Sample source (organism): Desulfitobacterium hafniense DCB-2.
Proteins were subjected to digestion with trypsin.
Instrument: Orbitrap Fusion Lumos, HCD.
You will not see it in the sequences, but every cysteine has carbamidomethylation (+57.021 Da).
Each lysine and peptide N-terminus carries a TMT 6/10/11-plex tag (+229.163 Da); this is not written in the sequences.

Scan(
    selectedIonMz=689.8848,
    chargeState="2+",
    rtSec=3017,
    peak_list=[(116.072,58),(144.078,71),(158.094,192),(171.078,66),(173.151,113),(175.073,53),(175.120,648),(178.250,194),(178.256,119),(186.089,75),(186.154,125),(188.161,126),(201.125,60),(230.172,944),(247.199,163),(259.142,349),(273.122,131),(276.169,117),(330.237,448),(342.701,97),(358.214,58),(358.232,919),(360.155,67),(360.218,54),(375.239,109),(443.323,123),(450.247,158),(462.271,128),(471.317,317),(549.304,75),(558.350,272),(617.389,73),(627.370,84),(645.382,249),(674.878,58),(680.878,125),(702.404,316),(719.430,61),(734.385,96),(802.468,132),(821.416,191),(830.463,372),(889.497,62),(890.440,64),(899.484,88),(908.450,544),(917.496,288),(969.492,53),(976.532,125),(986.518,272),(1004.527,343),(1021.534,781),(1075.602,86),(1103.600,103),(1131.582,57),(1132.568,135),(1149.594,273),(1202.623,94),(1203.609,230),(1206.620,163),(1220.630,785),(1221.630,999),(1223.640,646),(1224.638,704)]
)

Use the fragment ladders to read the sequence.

The precursor sits at m/z 689.8848 with charge 2+, so the neutral mass is 1377.755 Da.

The y ions, taken from the C-terminus, build up from water plus a proton (19.018):
y1 175.120: +156.102 = R
y2 276.169: +101.049 = T
y3 375.239: +99.070 = V
y4 462.271: +87.032 = S
y5 549.304: +87.033 = S
y7 734.385: +185.081 = a gap that may be A + N, or G + Q (this step gives no order)
y8 821.416: +87.031 = S
y9 908.450: +87.034 = S
y10 1021.534: +113.084 = L/I
Whole peptide (MH+) minus the last y ion: 357.23 = Q with the terminal +229.16

From a start of one proton (1.007), the b ions read from the N-terminal end:
b1 358.232: +357.225 = Q with the terminal +229.16
b2 471.317: +113.085 = L/I
b3 558.350: +87.033 = S
b4 645.382: +87.032 = S
b5 702.404: +57.022 = G
b6 830.463: +128.059 = Q
b7 917.496: +87.033 = S
b8 1004.527: +87.031 = S
b9 1103.600: +99.073 = V
Interval from the last b ion to the full peptide (MH+ less H2O): 257.15 = a gap that may be R + T (this step gives no order)

Assigned peptide QLSSGQSSVTR, theoretical mass 1377.741 Da. Note that the steps do not separate L from I.

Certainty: 0.99
Peak annotations: 175.120 -> y1 +R; 276.169 -> y2 +T; 375.239 -> y3 +V; 462.271 -> y4 +S; 549.304 -> y5 +S; 734.385 -> y7 +GQ; 821.416 -> y8 +S; 908.450 -> y9 +S; 1021.534 -> y10 +L; 358.232 -> b1 +Q; 471.317 -> b2 +L; 558.350 -> b3 +S; 645.382 -> b4 +S; 702.404 -> b5 +G; 830.463 -> b6 +Q; 917.496 -> b7 +S; 1004.527 -> b8 +S; 1103.600 -> b9 +V; 158.094 -> y1-NH3; 259.142 -> y2-NH3; 358.214 -> y3-NH3; 890.440 -> y9-H2O; 627.370 -> b4-H2O; 899.484 -> b7-H2O; 986.518 -> b8-H2O; 330.237 -> a1; 443.323 -> a2; 617.389 -> a4; 802.468 -> a6; 889.497 -> a7; 976.532 -> a8; 1075.602 -> a9; 680.878 -> precursor-H2O(2+); 175.073 -> SS internal; 186.089 -> GQ internal; 201.125 -> LS internal; 273.122 -> SGQ internal; 360.155 -> SSGQ internal; 230.172 -> cleaved tag